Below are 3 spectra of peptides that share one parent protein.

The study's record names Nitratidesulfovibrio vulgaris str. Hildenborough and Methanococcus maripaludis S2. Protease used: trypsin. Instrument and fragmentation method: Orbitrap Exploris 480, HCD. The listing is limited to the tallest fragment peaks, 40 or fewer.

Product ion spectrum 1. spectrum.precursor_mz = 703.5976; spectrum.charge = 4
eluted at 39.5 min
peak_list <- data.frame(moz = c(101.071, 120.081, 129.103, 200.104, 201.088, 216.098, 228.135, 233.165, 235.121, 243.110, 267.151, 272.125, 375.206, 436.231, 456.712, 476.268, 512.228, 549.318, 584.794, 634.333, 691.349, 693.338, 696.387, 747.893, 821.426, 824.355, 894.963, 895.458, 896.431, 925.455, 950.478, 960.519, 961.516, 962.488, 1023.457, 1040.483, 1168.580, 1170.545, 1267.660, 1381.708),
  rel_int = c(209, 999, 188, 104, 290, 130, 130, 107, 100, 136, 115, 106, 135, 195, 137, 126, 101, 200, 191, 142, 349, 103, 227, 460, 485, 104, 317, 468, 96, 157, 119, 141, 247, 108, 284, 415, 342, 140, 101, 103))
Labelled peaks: 101.071 imm(Q), 120.081 imm(F), 200.104 AQ internal, 216.098 b2, 228.135 IN internal, 235.121 PH internal, 375.206 FIN internal, 436.231 y3, 512.228 b10²⁺, 549.318 y4, 584.794 y9²⁺, 634.333 y10²⁺, 691.349 y11²⁺, 696.387 y5, 747.893 y12²⁺, 821.426 y13²⁺, 824.355 b8, 894.963 y14²⁺, 895.458 y14²⁺+i, 925.455 y7, 950.478 y15-NH3²⁺, 1023.457 b10, 1040.483 y8, 1168.580 y9, 1267.660 y10, 1381.708 y11
Peptide call: TNDPHSATAQFFINVKDNDFLNFR
Estimated probability: 99%

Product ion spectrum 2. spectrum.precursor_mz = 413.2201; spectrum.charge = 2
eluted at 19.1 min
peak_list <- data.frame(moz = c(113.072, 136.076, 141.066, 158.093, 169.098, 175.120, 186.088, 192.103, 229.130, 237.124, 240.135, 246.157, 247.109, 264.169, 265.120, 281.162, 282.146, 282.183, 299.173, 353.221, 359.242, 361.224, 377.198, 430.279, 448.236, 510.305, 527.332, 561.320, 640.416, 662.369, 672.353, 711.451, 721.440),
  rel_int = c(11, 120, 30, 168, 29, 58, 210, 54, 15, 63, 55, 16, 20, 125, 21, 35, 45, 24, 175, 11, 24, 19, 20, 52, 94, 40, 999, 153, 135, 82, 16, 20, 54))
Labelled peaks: 136.076 imm(Y), 158.093 y1-NH3, 175.120 y1, 229.130 y2-NH3, 237.124 a2, 246.157 y2, 247.109 b2-H2O, 265.120 b2, 281.162 y5²⁺, 377.198 y3, 448.236 y4, 561.320 y5, 662.369 y6
Peptide call: YTLAMAR
Estimated probability: 99%
Likely interfering peptide: NALPALAR/2 at m/z 413.25, with 186.088 b2, 299.173 b3, 359.242 y3, 430.279 y4, 527.332 y5, 640.416 y6, 711.451 y7

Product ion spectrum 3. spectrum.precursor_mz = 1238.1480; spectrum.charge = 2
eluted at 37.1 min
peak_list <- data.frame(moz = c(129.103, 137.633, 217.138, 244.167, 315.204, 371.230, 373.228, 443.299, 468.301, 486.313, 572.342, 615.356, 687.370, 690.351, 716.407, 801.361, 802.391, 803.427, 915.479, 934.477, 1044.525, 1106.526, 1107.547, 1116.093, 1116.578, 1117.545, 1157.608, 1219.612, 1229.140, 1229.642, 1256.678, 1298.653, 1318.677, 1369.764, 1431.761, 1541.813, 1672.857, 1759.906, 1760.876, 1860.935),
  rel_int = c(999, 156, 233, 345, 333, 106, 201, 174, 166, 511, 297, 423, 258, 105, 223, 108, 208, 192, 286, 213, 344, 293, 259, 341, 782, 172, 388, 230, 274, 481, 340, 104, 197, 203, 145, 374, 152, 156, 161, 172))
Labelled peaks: 129.103 y1-H2O, 217.138 a2, 244.167 y2, 315.204 y3, 371.230 KLE internal, 373.228 b3, 443.299 y4, 468.301 b4-H2O, 486.313 b4, 572.342 y5, 615.356 b5, 687.370 y6, 716.407 b6, 802.391 y7, 915.479 y8, 934.477 b8, 1044.525 y9, 1106.526 b10, 1157.608 y10, 1219.612 b11, 1229.140 precursor-H2O²⁺, 1229.642 precursor-NH3²⁺, 1256.678 y11, 1318.677 b12, 1369.764 y12, 1431.761 b13, 1541.813 y14, 1672.857 y15, 1860.935 y17
Peptide call: MIKLETSMGDIVIELDDEKAPK
Estimated probability: 99%

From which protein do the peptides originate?
Peptidyl-prolyl cis-trans isomerase (ppiB-2, Q72AW7, Nitratidesulfovibrio vulgaris).

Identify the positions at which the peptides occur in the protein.
MIKLETSMGDIVIELDDEKAPK (1-22), YTLAMAR (81-87), TNDPHSATAQFFINVKDNDFLNFR (88-111).

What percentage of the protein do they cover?
32%, that is 53 of 164 residues.